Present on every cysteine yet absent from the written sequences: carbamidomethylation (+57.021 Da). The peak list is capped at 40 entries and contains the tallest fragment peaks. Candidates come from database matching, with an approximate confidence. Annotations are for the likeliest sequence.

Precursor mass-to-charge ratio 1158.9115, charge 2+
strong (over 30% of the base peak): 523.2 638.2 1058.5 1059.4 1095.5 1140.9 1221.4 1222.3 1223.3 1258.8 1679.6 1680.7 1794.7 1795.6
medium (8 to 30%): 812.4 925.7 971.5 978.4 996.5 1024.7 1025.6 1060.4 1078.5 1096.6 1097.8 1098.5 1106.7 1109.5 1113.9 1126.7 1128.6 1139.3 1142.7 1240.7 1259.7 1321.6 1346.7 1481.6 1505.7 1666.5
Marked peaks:
m/z 523.2: y4+
m/z 812.4: y6+
m/z 1059.4: y8+
m/z 1222.3: y9+
m/z 1321.6: y10+
m/z 1481.6: y11+
m/z 1679.6: y13+
m/z 638.2: b5+
m/z 996.5: b8+
m/z 1095.5: b9+
m/z 1505.7: b12+
m/z 1794.7: b14+
m/z 978.4: b8-H2O+
m/z 1078.5: b9-NH3+
m/z 1240.7: b10-H2O+
m/z 1060.4: y8+ isotope
m/z 1096.6: b9+ isotope
m/z 1223.3: y9+ isotope
m/z 1680.7: y13+ isotope
m/z 1795.6: b14+ isotope
Likeliest peptide: TTCFQPTCVYSCCQ[Deamidated]PSCC
Assignment confidence: medium, 75%

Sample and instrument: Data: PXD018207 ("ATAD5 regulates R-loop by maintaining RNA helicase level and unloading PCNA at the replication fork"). Taxonomy: Homo sapiens. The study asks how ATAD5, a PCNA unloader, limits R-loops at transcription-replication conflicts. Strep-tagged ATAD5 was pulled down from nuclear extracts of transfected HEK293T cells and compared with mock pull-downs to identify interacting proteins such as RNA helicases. Experimental condition: strain: HEK293T; material: nuclear extract; extract: Strep-Tactin pull-down. The protease used was trypsin. Acquisition: CID on Orbitrap Fusion Lumos. Fragment tolerance: 0.5 m/z.